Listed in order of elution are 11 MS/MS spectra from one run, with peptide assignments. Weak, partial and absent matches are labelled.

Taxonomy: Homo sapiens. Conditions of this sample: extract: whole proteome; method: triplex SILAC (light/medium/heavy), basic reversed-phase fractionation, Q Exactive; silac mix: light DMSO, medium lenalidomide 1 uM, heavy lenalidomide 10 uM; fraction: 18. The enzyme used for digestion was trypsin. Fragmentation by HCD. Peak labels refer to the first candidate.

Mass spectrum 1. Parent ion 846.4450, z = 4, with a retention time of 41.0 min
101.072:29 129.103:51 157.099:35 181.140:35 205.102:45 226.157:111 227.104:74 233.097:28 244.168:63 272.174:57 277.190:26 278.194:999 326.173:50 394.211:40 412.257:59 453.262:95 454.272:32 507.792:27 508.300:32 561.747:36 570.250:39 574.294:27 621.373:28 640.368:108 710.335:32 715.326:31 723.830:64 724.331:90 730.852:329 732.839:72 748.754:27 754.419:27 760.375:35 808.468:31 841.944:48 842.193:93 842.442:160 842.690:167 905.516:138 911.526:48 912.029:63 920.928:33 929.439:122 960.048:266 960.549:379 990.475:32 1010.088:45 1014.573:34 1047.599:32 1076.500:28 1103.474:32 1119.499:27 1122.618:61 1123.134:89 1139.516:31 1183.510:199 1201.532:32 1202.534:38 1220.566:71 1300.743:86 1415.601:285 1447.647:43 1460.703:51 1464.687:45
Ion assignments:
y20++ isotope: 960.549
y20++: 960.048
precursor-NH3++++ 2nd isotope: 842.690
precursor-NH3++++ isotope: 842.442
y9+: 905.516
b16++: 929.439
y2-H2O+: 226.157
y20+++: 640.368
y9++: 453.262
precursor-NH3++++: 842.193
b12-NH3++: 724.331
y14+: 1300.743
b12++: 732.839
b12-H2O++: 723.830
y2+: 244.168
y19++ isotope: 912.029
y23++: 1122.618
y4+: 412.257
y1-H2O+: 129.103
internal PEV: 326.173
y19++: 911.526
precursor-H2O++++: 841.944
b12+: 1464.687
b12-NH3+: 1447.647
internal PPAQ: 394.211
b9++: 570.250
b9-NH3++: 561.747
b16-NH3++: 920.928
y11+: 1047.599
b9+: 1139.516
y8+: 808.468
a1+: 101.072
y23+++: 748.754
Rank 1: QEQHEEEKTPEVPPAQPKPGVAAPPEVAPAPK
ID confidence: fairly high, 90%
Molecular formula: C150H236N40O49; Backbone bonds with an ion: 10 of 31; Species: Homo sapiens; Observed mass: 3381.751 Da

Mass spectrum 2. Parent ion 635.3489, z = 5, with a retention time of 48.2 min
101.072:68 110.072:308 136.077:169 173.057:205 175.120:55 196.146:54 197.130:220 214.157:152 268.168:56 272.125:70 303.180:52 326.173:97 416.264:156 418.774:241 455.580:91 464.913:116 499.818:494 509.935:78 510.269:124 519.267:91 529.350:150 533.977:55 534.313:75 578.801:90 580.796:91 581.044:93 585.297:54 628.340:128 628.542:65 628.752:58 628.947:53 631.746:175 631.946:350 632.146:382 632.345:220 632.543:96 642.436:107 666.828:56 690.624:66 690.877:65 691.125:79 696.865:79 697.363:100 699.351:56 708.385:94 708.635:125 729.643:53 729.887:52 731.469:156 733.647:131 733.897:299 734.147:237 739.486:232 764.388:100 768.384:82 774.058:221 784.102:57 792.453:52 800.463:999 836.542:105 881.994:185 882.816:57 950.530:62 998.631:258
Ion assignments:
y14++: 800.463
precursor-NH3^5 isotope: 632.146
precursor-NH3^5: 631.946
immonium H: 110.072
y7++: 418.774
y6+: 739.486
precursor-NH3^5 2nd isotope: 632.345
y15++: 881.994
precursor-H2O^5: 631.746
immonium Y: 136.077
y3+: 416.264
a2+: 214.157
y4+: 529.350
b12-H2O++: 628.340
b5-H2O+: 510.269
y5+: 642.436
y7+: 836.542
b13-NH3++: 697.363
b3-NH3+: 326.173
precursor-NH3^5 3rd isotope: 632.543
b11-H2O++: 578.801
b13-H2O++: 696.865
y14+++ isotope: 534.313
a1+: 101.072
y16++: 950.530
y20+++: 784.102
y14+++: 533.977
y1+: 175.120
y2+: 303.180
Rank 1: QLTANTGHTIHVHYPGNRQPNPPLILQR
ID confidence: fairly high, 90%
Molecular formula: C140H222N46O39; Backbone bonds with an ion: 11 of 27; Species: Homo sapiens; Observed mass: 3171.708 Da

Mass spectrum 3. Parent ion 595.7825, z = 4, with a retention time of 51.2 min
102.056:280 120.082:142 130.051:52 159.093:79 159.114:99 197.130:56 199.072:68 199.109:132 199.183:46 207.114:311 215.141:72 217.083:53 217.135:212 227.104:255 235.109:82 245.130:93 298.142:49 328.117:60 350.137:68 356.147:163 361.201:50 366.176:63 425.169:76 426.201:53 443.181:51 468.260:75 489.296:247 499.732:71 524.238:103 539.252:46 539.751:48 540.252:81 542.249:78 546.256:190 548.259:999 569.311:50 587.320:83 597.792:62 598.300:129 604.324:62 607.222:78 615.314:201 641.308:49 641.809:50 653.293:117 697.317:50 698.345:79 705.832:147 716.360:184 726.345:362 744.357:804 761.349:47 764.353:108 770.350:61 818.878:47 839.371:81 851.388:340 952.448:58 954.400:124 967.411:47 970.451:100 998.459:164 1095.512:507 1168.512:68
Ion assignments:
y8++: 548.259
b6+: 744.357
y8+: 1095.512
b6-H2O+: 726.345
y6+: 851.388
internal FS-CO: 207.114
a1+: 102.056
internal EP: 227.104
y3+: 489.296
internal PF-CO: 217.135
b5+: 615.314
y13+++: 546.256
a6+: 716.360
y7+: 998.459
internal EEP: 356.147
y11++: 705.832
immonium F: 120.082
internal EP-CO: 199.109
y5+: 764.353
b8+: 970.451
internal PF: 245.130
a5+: 587.320
internal FS: 235.109
immonium W: 159.093
internal PEESV: 542.249
internal PFSC[Carbamidomethyl]D: 607.222
b4-H2O+: 468.260
a2+: 215.141
y7++: 499.732
internal SE-H2O: 199.072
b10-H2O+: 1168.512
y9++: 597.792
y4+: 604.324
y12++: 770.350
b8-H2O+: 952.448
internal VP: 197.130
internal SE: 217.083
y6++: 426.201
internal SEEP: 443.181
y10++ isotope: 641.809
y11-NH3++: 697.317
y10++: 641.308
y8-NH3++: 539.751
y12-H2O++: 761.349
y13++: 818.878
y8-H2O++: 539.252
Rank 1: EIRSEEPEESVPFSC[Carbamidomethyl]DWRK
ID confidence: high, 99%
Molecular formula: C102H154N28O36S; Backbone bonds with an ion: 12 of 18; Species: Homo sapiens; Observed mass: 2379.101 Da

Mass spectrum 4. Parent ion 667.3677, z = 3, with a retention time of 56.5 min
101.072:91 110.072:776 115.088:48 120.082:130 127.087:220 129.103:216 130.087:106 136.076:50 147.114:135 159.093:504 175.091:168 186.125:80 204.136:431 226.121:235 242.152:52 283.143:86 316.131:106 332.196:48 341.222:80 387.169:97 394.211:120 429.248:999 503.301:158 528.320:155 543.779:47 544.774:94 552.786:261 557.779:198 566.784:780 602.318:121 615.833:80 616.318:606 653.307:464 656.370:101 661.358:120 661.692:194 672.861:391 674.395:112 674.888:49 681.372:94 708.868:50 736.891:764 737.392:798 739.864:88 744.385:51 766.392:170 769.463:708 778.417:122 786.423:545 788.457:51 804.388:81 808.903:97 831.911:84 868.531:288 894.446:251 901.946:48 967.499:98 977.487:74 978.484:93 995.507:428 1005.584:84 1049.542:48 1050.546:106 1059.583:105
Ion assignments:
y4+: 429.248
b12++ isotope: 737.392
b9++: 566.784
immonium H: 110.072
b12++: 736.891
y7+: 769.463
b10++: 616.318
b13++: 786.423
b5+: 653.307
y2+: 204.136
b8+: 995.507
b11++: 672.861
y8+: 868.531
b7+: 894.446
internal PQ: 226.121
y1-H2O+: 129.103
b9-H2O++: 557.779
precursor-NH3+++: 661.692
b6+: 766.392
y9++: 503.301
y5+: 528.320
y1+: 147.114
immonium F: 120.082
precursor-H2O+++: 661.358
y12++: 674.395
y1-NH3+: 130.087
y6+: 656.370
a8+: 967.499
b8-NH3+: 978.484
immonium Q: 101.072
internal PQG: 283.143
y9+: 1005.584
y2-H2O+: 186.125
internal VIQ: 341.222
b8-H2O+: 977.487
internal LQ: 242.152
immonium Y: 136.076
y3+: 332.196
Rank 1: RAYFDLQTHVIQVPQGK
ID confidence: high, 99%
Molecular formula: C91H142N26O25; Backbone bonds with an ion: 12 of 16; Species: Homo sapiens; Observed mass: 1999.081 Da

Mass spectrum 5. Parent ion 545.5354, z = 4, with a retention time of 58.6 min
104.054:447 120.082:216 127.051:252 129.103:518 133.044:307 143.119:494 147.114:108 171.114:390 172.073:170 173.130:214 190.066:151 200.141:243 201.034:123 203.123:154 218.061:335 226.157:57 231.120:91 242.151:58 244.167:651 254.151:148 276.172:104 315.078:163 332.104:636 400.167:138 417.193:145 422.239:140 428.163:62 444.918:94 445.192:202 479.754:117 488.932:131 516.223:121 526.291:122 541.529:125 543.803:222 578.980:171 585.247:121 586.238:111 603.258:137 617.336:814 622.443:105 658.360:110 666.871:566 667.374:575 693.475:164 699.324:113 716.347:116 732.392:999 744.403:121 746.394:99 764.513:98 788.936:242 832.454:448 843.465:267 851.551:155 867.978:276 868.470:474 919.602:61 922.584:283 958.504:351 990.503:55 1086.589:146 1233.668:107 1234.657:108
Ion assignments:
y12++: 732.392
y10++: 617.336
y2+: 244.167
b3+: 332.104
y11++ isotope: 667.374
y11++: 666.871
y1-H2O+: 129.103
y14++: 832.454
immonium M: 104.054
y8+: 958.504
b2+: 218.061
a1+: 133.044
y15++: 867.978
y7+: 843.465
y13++: 788.936
y9++: 543.803
immonium F: 120.082
b4+: 445.192
y15+++: 578.980
internal GN: 172.073
b3-NH3+: 315.078
internal MV-CO: 203.123
a2+: 190.066
y9+: 1086.589
a4+: 417.193
y7++: 422.239
b6+: 603.258
y13+++: 526.291
y6+: 744.403
b6-H2O+: 585.247
b5+: 516.223
y8++: 479.754
b7+: 716.347
b7-NH3+: 699.324
b6-NH3+: 586.238
y11-NH3++: 658.360
y1+: 147.114
y10+: 1233.668
internal FK: 276.172
y11+++: 444.918
internal MV: 231.120
b4-NH3+: 428.163
y2-H2O+: 226.157
Rank 1: C[Carbamidomethyl]GNIASIMVFKDVNTREPK
ID confidence: high, 99%
Molecular formula: C93H155N27O29S2; Backbone bonds with an ion: 14 of 18; Species: Homo sapiens; Observed mass: 2178.112 Da

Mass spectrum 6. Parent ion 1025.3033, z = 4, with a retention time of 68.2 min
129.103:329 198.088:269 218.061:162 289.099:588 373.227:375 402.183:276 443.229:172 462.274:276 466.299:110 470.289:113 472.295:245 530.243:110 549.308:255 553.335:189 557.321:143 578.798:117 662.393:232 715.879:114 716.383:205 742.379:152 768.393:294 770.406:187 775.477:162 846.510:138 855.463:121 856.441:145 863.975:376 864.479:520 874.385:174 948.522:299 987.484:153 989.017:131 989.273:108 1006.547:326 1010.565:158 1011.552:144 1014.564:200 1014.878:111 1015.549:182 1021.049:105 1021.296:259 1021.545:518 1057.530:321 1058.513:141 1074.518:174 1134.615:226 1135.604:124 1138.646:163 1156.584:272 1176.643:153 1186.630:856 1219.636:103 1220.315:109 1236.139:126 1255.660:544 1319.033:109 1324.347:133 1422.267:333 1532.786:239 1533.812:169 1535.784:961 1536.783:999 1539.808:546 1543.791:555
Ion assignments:
y22++: 1186.630
b12+: 1255.660
b16++ isotope: 864.479
precursor-NH3++++ 2nd isotope: 1021.545
b16++: 863.975
internal PFK: 373.227
y26++: 1422.267
y1-H2O+: 129.103
b10+: 1057.530
y26+++: 948.522
b11+: 1156.584
precursor-NH3++++ isotope: 1021.296
internal VPFK: 472.295
y28+++: 1014.564
b4+: 443.229
b7+: 742.379
y23++: 1236.139
b8+: 855.463
b11++: 578.798
y13++: 715.879
precursor-NH3++++: 1021.049
Rank 1: KAQDEGLLSDVVPFKVPGKDTVTKDNGIRPSSLEQMAK
ID confidence: low, 60%
Observed mass: 4097.184 Da

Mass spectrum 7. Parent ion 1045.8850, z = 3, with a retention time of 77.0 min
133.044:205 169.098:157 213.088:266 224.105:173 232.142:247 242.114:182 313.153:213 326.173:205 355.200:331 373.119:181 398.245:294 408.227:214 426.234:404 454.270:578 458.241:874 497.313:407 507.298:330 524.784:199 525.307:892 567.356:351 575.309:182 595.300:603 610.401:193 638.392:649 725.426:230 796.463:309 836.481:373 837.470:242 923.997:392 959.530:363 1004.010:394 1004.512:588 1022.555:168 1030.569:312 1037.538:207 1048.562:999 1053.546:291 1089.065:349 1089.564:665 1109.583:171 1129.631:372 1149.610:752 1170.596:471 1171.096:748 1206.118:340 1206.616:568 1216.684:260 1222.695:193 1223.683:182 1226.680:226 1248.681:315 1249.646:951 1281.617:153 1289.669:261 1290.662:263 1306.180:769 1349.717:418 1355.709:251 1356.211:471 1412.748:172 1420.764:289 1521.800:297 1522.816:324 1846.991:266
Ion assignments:
y9+: 1048.562
b6+: 525.307
y4+: 458.241
y24++: 1306.180
y10+: 1149.610
y21++ isotope: 1171.096
y20++ isotope: 1089.564
b7+: 638.392
y5+: 595.300
y18++ isotope: 1004.512
internal PDLK: 454.270
y22++ isotope: 1206.616
y25++ isotope: 1356.211
y21++: 1170.596
y12+: 1349.717
a6+: 497.313
b5+: 426.234
y18++: 1004.010
y17++: 923.997
y7+: 836.481
b12+: 1129.631
b10+: 959.530
internal PGSLVI: 567.356
y20++: 1089.065
y22++: 1206.118
internal PGSL: 355.200
b6-H2O+: 507.298
y11+: 1248.681
b11+: 1030.569
b9+: 796.463
a5+: 398.245
y19++: 1053.546
y13+: 1420.764
internal PD: 213.088
y17+: 1846.991
b13+ isotope: 1290.662
b13+: 1289.669
y25++: 1355.709
y2+: 232.142
b8+: 725.426
b5-H2O+: 408.227
b4+: 313.153
immonium C(cam): 133.044
internal PDI: 326.173
y9++: 524.784
a7+: 610.401
internal PGS: 242.114
y10++: 575.309
internal C[Carbamidomethyl]PD: 373.119
internal PGS-H2O: 224.105
b2+: 169.098
Rank 1: APGSLVISAYAVC[Carbamidomethyl]PDITATVTPDLKHPEGR
ID confidence: high, 99%
Molecular formula: C138H223N37O44S; Backbone bonds with an ion: 20 of 29; Species: Homo sapiens; Observed mass: 3134.633 Da

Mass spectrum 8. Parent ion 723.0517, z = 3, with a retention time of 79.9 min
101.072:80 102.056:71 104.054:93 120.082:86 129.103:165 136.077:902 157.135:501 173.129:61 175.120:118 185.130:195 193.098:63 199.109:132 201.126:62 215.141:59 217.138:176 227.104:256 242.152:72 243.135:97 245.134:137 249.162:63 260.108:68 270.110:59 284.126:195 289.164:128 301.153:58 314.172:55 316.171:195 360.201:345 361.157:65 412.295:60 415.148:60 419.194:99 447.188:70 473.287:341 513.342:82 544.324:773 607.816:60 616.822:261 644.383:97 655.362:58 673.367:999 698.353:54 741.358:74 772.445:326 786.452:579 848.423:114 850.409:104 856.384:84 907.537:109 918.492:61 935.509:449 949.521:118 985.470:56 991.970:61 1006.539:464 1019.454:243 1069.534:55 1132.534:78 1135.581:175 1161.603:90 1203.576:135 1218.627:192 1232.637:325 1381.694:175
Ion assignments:
y6+: 673.367
immonium Y: 136.077
y5+: 544.324
y7+: 786.452
internal AL-CO: 157.135
y9+: 1006.539
b8+: 935.509
y3+: 360.201
y4+: 473.287
b7+: 772.445
y11+: 1232.637
y11++: 616.822
internal PE: 227.104
internal AL: 185.130
internal PEG: 284.126
b11+: 1218.627
y10+: 1135.581
b12+: 1381.694
internal PE-CO: 199.109
y2+: 289.164
y1+: 175.120
y8+: 949.521
internal LE: 243.135
b6+: 644.383
immonium M: 104.054
b10+: 1161.603
b5+: 513.342
immonium Q: 101.072
immonium E: 102.056
internal YPEG: 447.188
internal MQ: 260.108
internal TMQ: 361.157
y11-H2O++: 607.816
b4+: 412.295
internal LT: 215.141
y6-H2O+: 655.362
internal LEA: 314.172
y12++: 698.353
Rank 1: KLGLTMQYPEGYLEALANR
ID confidence: high, 99%
Molecular formula: C97H155N25O29S; Backbone bonds with an ion: 15 of 18; Species: Homo sapiens; Observed mass: 2166.133 Da

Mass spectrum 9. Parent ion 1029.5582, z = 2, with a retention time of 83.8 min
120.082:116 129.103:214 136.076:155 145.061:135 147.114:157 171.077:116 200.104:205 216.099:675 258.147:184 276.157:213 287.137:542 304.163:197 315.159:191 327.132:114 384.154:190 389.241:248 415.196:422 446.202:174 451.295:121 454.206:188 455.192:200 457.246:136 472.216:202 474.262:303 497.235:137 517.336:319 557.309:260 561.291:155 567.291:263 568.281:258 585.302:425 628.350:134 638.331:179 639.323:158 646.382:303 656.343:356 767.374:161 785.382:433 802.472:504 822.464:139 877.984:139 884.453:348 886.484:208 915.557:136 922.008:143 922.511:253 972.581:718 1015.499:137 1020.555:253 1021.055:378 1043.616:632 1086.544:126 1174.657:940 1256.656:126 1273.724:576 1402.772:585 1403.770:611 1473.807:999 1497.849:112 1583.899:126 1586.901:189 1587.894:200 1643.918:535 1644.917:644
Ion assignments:
y14+: 1473.807
y11+: 1174.657
y9+: 972.581
b3+: 216.099
y16+ isotope: 1644.917
y10+: 1043.616
y13+ isotope: 1403.770
y13+: 1402.772
y12+: 1273.724
b4+: 287.137
y16+: 1643.918
y7+: 802.472
b9+: 785.382
b7+: 585.302
b5+: 415.196
precursor-H2O++ isotope: 1021.055
b8+: 656.343
b10+: 884.453
y4+: 517.336
y5+: 646.382
b7-H2O+: 567.291
a7+: 557.309
b7-NH3+: 568.281
y18++ isotope: 922.511
precursor-H2O++: 1020.555
y3+: 389.241
y1-H2O+: 129.103
y2+: 276.157
y17++: 886.484
internal AQ: 200.104
b6+: 472.216
b6-NH3+: 455.192
y15+ isotope: 1587.894
y15+: 1586.901
b6-H2O+: 454.206
y2-H2O+: 258.147
b8-H2O+: 638.331
b9-H2O+: 767.374
y1+: 147.114
y18++: 922.008
y17-NH3++: 877.984
y16++: 822.464
b11+: 1015.499
y8+: 915.557
b2+: 145.061
Rank 1: SGAAQGLAEVMAGLGVEKLEK
ID confidence: high, 99%
Molecular formula: C88H152N24O30S; Backbone bonds with an ion: 18 of 20; Species: Homo sapiens; Observed mass: 2057.102 Da

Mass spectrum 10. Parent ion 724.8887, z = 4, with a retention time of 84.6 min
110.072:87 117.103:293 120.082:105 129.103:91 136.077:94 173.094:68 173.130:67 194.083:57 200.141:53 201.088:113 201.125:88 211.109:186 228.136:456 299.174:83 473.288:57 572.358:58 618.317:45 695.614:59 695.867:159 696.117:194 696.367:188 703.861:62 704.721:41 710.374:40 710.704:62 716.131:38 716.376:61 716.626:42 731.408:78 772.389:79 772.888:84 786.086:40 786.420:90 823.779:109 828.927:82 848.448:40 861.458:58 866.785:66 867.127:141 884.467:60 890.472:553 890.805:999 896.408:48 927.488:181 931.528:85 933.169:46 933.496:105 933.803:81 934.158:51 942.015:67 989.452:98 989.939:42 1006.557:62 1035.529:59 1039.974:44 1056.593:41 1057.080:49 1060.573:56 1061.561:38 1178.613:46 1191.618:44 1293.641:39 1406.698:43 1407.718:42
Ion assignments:
y23+++ isotope: 890.805
y23+++: 890.472
b2+: 228.136
b2-NH3+: 211.109
y22+++ isotope: 867.127
y21+++: 823.779
y16-NH3++: 933.496
y1-H2O+: 129.103
y20+++ isotope: 786.420
immonium H: 110.072
y8+: 931.528
y13++ isotope: 772.888
b3+: 299.174
y14++: 828.927
y13++: 772.389
y6+: 731.408
y16++: 942.015
y22+++: 866.785
y12++: 703.861
y9+: 1060.573
a2+: 200.141
y24+++: 933.169
y20++: 1178.613
y5+: 618.317
y10+: 1191.618
y12+: 1406.698
y18++: 1056.593
y18+++: 704.721
y20+++: 786.086
Rank 1: VQAELDETKIILHNTMESLLERGEK
ID confidence: high, 99%
Molecular formula: C124H210N34O43S; Backbone bonds with an ion: 15 of 24; Species: Homo sapiens; Observed mass: 2895.526 Da

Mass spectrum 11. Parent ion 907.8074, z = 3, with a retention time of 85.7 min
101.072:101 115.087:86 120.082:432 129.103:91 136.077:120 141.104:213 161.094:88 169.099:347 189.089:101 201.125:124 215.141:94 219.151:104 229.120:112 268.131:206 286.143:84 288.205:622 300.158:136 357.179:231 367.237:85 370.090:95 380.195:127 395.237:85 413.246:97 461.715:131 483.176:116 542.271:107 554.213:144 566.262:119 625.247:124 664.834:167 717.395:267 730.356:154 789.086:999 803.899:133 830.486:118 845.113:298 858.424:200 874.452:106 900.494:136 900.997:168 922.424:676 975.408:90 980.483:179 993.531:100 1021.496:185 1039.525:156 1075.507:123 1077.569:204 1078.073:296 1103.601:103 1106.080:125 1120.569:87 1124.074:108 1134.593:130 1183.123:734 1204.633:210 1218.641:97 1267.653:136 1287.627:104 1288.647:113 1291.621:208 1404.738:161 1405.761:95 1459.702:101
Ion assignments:
y23++: 1183.123
b11+: 922.424
y2+: 288.205
y25+++: 845.113
y20++ isotope: 1078.073
y6+: 717.395
b4+: 357.179
y10+: 1204.633
b3-H2O+: 268.131
y20++: 1077.569
y16++ isotope: 900.997
y12+: 1404.738
y16++: 900.494
internal IGE: 300.158
y22++: 1134.593
internal PAPGG: 380.195
y21++: 1106.080
y7+: 830.486
y9+: 1103.601
b2+: 189.089
immonium Q: 101.072
y18++: 993.531
internal LIGE: 413.246
y24++: 1218.641
a2+: 161.094
b3+: 286.143
Rank 1: TSPAPGGPAGEGPLQSLTC[Carbamidomethyl]LIGEKDLR
ID confidence: high, 99%
Molecular formula: C116H193N33O40S; Backbone bonds with an ion: 14 of 26; Species: Homo sapiens; Observed mass: 2720.400 Da